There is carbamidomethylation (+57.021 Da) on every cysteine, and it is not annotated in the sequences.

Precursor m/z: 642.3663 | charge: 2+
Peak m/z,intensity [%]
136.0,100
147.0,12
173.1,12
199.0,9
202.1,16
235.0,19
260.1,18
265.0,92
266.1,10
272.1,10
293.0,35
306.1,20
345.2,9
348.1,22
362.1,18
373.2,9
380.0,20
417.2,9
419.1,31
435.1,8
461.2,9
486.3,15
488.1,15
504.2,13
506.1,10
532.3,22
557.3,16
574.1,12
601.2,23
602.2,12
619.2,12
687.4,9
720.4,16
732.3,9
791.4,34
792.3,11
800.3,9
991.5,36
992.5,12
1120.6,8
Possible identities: {"YESIAYALILK": "firm"}
Modified residues: none; Explained intensity: 45%; Cleavages seen: 10 of 10; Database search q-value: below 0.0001; Organism: Trichodesmium erythraeum; Neutral mass: 1282.718 Da
Peak identities: 147.0 = y1, 260.1 = y2, 373.2 = y3, 486.3 = y4, 557.3 = y5, 720.4 = y6, 791.4 = y7, 991.5 = y9, 1120.6 = y10, 293.0 = b2, 380.0 = b3, 362.1 = b3-H2O, 265.0 = a2, 792.3 = y7+i, 992.5 = y9+i

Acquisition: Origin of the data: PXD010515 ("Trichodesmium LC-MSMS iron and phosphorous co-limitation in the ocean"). Taxonomy: Trichodesmium erythraeum IMS101. Protease for the digest: trypsin. Instrument for these spectra: Orbitrap Fusion. Expect fragment mass errors of up to 0.5 m/z.